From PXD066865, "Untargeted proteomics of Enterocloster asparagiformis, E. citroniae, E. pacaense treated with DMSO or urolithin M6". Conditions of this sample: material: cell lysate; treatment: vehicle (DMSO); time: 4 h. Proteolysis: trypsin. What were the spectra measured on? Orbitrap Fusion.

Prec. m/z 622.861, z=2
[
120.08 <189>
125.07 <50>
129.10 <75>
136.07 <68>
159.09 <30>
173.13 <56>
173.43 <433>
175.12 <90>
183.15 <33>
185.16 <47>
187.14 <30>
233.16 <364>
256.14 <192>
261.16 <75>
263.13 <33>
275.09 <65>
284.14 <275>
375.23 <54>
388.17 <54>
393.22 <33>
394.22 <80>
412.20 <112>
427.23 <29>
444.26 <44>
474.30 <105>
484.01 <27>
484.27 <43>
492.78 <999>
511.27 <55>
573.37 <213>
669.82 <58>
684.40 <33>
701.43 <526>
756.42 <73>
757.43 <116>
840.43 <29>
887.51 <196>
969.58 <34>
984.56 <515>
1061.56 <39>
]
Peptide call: FIPWQVVTVR - 0.99
Calculated monoisotopic mass: 1243.7077 Da; Cleavages seen: 7 of 9; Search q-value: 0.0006; Protein match: 4Fe-4S ferredoxin (ABID13_003705, A0A3E2V8T7); Position in protein: 233-242; Precursor neutral mass: 1243.707 Da
Matched peaks: 492.78 y8^2, 701.43 y6, 984.56 y8, 233.16 a2, 284.14 internal PW, 573.37 y5, 887.51 y7, 256.14 internal PW-28, 120.08 Imm-F, 412.20 internal PWQ, 474.30 y4, 175.12 y1, 261.16 b2, 511.27 internal PWQV, 375.23 y3, 444.26 y7^2, 484.27 y8-17^2, 684.40 y6-17, 159.09 Imm-W